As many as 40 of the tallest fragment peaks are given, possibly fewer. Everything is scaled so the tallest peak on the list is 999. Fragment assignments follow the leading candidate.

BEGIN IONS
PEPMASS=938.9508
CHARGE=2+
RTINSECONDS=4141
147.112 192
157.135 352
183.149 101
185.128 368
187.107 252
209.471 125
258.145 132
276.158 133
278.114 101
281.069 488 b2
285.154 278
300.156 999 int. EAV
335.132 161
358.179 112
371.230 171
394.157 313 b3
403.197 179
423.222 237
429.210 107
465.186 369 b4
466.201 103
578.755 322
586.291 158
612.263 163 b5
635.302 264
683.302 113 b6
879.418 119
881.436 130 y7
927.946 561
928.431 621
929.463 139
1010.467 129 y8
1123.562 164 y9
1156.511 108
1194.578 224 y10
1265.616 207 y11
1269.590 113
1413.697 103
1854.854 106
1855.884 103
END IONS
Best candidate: C[+39.9949]HIAFAALEAVC[+57.0215]FQTR, favoured, 75%
Neutral mass: 1875.887 Da

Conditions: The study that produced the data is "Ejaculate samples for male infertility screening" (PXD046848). The biological material was derived from Homo sapiens. Sample details: material: spermatozoa; clinical group: healthy normozoospermic fertile. Digest: trypsin. Measured on Q Exactive HF.